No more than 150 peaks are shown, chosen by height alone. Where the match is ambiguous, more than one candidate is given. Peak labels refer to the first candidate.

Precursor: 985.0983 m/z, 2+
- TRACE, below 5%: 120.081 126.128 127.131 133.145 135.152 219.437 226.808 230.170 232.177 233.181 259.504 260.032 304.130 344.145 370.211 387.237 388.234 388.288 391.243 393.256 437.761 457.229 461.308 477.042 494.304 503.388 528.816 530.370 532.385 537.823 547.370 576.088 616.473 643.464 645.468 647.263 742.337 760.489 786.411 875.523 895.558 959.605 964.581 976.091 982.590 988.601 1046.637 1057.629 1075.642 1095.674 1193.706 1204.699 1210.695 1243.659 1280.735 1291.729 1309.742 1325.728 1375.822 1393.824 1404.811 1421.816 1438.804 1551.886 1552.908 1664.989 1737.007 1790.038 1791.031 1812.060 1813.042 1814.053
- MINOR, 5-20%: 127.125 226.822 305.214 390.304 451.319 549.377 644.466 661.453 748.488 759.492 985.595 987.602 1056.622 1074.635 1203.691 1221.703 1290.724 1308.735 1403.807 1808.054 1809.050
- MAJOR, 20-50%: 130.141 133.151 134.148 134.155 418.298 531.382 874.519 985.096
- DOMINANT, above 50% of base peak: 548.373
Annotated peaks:
y1	451.319
y2	548.373
y3	661.453
y4	748.488
y5	895.558
y6	982.590
y7	1095.674
y8	1210.695
y9	1325.728
y10	1438.804
y11	1551.886
b1	418.298
b2	531.382
b3	644.466
b4	759.492
b5	874.519
b6	987.602
b7	1074.635
b8	1221.703
b9	1308.735
b10	1421.816
y6-H2O	964.581
b7-H2O	1056.622
b8-H2O	1203.691
b9-H2O	1290.724
b10-H2O	1403.807
a1	390.304
a2	503.388
a3	616.473
a6	959.605
a7	1046.637
a8	1193.706
a9	1280.735
a10	1393.824
precursor-H2O++	976.091
precursor++	985.096
IDD internal	344.145
LIDD internal	457.229
imm. F	120.081
intact tag	305.214
reporter	126.128
reporter	127.125
reporter	127.131
reporter	130.141
reporter	133.145
reporter	133.151
reporter	134.148
reporter	134.155
reporter	135.152
b2 M+1	532.385
y2 M+1	549.377
b3 M+1	645.468
b4 M+1	760.489
b5 M+1	875.523
precursor++ M+1	985.595
b6 M+1	988.601
b7-H2O M+1	1057.629
b7 M+1	1075.642
b8-H2O M+1	1204.699
b9-H2O M+1	1291.729
b9 M+1	1309.742
b10-H2O M+1	1404.811
Leading candidate: [TMTpro]-LLIDDLSFSIPK[TMTpro]
Assignment confidence: confident
Elemental formula: C80[13C]14H155N15[15N]4O25 | Calculated monoisotopic mass: 1968.1793 Da

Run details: Proteolysis: trypsin. Acquisition was done on Orbitrap Fusion Lumos.